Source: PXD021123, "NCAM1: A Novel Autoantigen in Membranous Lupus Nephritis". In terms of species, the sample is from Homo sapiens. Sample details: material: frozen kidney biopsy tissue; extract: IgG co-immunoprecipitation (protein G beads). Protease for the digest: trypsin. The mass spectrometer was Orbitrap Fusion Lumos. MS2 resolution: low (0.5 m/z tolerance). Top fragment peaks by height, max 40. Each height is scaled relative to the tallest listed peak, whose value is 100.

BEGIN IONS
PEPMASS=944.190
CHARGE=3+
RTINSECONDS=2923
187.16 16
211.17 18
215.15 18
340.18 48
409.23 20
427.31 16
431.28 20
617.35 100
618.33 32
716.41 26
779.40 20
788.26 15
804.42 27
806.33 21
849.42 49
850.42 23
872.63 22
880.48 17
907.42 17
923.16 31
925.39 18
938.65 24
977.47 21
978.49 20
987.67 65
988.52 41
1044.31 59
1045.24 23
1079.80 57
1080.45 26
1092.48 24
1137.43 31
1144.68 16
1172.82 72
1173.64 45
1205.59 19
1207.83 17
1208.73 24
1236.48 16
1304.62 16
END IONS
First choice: LTNSAGEAIETLNVIVLDKPGPPTGPVK
Confidence: 90%
Alternative assignments: n/a
Modifications: none | Share of listed intensity explained: 44% | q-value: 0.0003 | Source protein: Titin (TTN, Q8WZ42) | Location: 23149-23176 | Taxon: Homo sapiens | Measured neutral mass: 2829.548 Da | Order taken from the database: L1-T2, N3-A5, G6-E7, L12-I15, P20-K28
Fragment ions:
* 187.16 = a2
* 215.15 = b2
* 804.42 = b16-H2O^2
* 849.42 = y9
* 850.42 = y9 iso1
* 872.63 = y17^2
* 923.16 = y18^2
* 977.47 = y10
* 987.67 = y19^2
* 1044.31 = y20^2
* 1079.80 = y21^2
* 1092.48 = y11
* 1172.82 = y23^2
* 1205.59 = y12
* 1304.62 = y13